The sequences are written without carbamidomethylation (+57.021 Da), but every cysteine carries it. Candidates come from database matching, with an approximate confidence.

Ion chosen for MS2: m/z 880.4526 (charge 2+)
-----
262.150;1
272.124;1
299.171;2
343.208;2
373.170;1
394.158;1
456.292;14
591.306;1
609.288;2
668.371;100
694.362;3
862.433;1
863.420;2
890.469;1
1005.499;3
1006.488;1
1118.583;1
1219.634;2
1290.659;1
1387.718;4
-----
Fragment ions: 262.150 -> y2 +SR, 591.306 -> y5 +LTD, 890.469 -> y7 +WL, 1005.499 -> y8 +D, 1118.583 -> y9 +I, 1219.634 -> y10 +T, 1290.659 -> y11 +A, 1387.718 -> y12 +P, 694.362 -> y12++, 272.124 -> b3 +VGD, 373.170 -> b4 +T
Hits: {"VGDTPATIDWLLTDSR": "high"}
Calculated mass: 1758.8788 Da
Error: +6.7 ppm
Intensity explained: 14%
Bonds covered: 9 of 15
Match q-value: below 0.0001

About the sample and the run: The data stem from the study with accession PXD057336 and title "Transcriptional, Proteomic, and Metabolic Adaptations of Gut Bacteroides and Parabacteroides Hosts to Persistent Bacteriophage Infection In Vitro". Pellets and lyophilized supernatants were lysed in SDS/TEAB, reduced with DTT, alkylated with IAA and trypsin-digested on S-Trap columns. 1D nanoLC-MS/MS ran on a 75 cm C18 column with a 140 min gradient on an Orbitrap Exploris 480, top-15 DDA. Cleavage enzyme: trypsin. Data were collected with HCD fragmentation on Orbitrap Exploris 480.